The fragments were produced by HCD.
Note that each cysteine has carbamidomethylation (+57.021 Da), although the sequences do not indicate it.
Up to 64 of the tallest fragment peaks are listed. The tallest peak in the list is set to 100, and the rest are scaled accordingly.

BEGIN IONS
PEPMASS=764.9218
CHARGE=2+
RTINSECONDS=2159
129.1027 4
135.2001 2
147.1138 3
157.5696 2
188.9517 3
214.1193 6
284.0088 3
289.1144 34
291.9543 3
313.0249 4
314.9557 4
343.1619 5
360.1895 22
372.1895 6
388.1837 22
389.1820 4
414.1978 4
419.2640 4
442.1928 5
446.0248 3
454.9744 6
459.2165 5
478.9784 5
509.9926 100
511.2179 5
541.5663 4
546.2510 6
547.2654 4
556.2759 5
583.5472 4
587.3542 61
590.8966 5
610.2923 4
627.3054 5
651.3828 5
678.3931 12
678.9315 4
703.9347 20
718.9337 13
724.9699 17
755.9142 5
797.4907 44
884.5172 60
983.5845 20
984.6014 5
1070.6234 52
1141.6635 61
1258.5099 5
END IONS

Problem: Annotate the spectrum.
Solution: 147.1138 is y1, 419.2640 is y4, 587.3542 is y6, 797.4907 is y8, 884.5172 is y9, 983.5845 is y10, 1070.6234 is y11, 1141.6635 is y12, 289.1144 is b3, 388.1837 is b4, 459.2165 is b5, 546.2510 is b6, 129.1027 is y1-H2O, 442.1928 is b5-NH3, 627.3054 is b7-H2O, 360.1895 is a4, 755.9142 is precursor-H2O^2, 214.1193 is int. NV, 372.1895 is int. SNVA

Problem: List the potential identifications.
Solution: SSNVASVSPIPAGSKK
Confidence: 99%

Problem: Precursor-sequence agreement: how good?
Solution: The theoretical m/z is 764.9201, which gives an error of +2.2 ppm.

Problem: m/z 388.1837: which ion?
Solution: The ion b4 gives the peak at m/z 388.1837; it corresponds to the first 4 residues (SSNV), charge 1+.

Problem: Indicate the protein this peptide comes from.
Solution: Cytoplasmic dynein 1 light intermediate chain 1 (DYNC1LI1, Q9Y6G9), residues 414 to 429.